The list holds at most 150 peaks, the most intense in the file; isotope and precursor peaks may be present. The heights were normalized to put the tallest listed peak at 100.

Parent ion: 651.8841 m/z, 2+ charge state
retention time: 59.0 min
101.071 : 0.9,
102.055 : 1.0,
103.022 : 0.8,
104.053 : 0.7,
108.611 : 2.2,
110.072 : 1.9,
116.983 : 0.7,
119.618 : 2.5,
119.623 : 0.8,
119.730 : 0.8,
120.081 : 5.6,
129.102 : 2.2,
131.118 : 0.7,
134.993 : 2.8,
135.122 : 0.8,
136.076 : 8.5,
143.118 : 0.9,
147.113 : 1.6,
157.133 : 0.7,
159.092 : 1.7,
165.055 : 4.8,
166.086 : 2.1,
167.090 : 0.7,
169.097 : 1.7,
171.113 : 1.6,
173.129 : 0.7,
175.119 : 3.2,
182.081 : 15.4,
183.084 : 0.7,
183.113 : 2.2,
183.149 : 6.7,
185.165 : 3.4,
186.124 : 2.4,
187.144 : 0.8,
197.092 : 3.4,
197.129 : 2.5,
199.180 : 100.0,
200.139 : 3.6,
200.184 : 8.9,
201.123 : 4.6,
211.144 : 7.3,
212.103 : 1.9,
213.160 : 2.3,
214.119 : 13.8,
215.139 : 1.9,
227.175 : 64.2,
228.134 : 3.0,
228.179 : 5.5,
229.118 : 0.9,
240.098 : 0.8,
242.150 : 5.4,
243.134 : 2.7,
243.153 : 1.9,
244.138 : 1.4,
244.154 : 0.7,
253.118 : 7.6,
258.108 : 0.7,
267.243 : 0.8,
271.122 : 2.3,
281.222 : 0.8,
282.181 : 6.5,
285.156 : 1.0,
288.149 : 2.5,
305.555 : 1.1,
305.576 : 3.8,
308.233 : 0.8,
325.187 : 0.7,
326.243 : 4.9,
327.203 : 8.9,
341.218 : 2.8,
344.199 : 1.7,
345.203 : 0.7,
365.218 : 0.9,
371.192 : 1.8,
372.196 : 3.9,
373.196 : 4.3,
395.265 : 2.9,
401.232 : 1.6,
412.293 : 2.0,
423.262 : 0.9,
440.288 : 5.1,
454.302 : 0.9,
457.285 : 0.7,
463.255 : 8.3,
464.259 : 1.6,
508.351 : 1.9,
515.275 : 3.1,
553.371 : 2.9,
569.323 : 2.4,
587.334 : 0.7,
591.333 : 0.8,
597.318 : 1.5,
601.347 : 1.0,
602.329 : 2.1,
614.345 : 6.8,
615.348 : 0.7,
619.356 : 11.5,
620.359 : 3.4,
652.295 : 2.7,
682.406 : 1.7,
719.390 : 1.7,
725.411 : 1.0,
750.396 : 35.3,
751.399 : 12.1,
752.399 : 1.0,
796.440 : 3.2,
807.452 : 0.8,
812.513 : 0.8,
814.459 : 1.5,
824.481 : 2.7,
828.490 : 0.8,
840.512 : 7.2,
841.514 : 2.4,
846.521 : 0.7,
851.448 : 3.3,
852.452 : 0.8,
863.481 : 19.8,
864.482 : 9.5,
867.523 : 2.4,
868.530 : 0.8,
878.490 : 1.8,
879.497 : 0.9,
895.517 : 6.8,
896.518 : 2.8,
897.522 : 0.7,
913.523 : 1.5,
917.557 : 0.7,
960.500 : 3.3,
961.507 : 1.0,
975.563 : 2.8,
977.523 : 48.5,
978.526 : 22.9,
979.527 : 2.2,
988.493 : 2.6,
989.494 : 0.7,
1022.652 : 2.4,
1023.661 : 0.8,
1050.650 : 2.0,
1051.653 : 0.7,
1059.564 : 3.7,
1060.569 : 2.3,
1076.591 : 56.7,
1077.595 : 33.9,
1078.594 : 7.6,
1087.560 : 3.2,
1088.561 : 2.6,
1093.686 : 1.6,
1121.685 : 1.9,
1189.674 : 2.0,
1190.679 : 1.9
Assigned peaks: 199.180: a2; 227.175: b2; 1076.591: y9; 977.523: y8; 750.396: y6; 1077.595: y9 13C; 978.526: y8 13C; 863.481: y7; 182.081: y1; 214.119: internal-VN; 751.399: y6 13C; 619.356: y5; 864.482: y7 13C; 200.184: a2 13C; 327.203: internal-IVN; 136.076: Imm-Y; 463.255: y4; 253.118: y2; 1078.594: y9 13C2; 211.144: internal-PL; 840.512: b7; 183.149: internal-PL-CO; 282.181: internal-PLA; 228.179: b2 13C; 440.288: b4; 326.243: b3; 1059.564: y9-NH3; 200.139: internal-NL-CO; 620.359: y5 13C; 185.165: internal-IV-CO; 960.500: y8-NH3; 515.275: internal-NLMR; 228.134: internal-NL; 553.371: b5; 288.149: internal-MR; 841.514: b7 13C; 186.124: internal-VN-CO; 1022.652: a9; 1060.569: y9-NH3 13C; 213.160: internal-IV; 979.527: y8 13C2; 602.329: y5-NH3; 1189.674: y10; 412.293: a4; 1050.650: b9; 1190.679: y10 13C; 1121.685: b10; 464.259: y4 13C; 1093.686: a10; 401.232: internal-LMR; 961.507: y8-NH3 13C; 752.399: y6 13C2; 423.262: b4-NH3; 1023.661: a9 13C; 812.513: a7; 308.233: b3-H2O; 1051.653: b9 13C; 104.053: Imm-M; 183.084: y1 13C
Best match: LIVNLMRPLAY
Match confidence: 99%
Runners-up: none close
Modifications: none; Monoisotopic mass: 1301.7530 Da; Explained intensity: 78%; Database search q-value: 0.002; Neutral mass: 1301.754 Da

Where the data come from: Organism(s): Mus musculus. Sample conditions: treatment: pulsed SILAC heavy lysine diet. The protease here was trypsin. Fragmentation was carried out by HCD.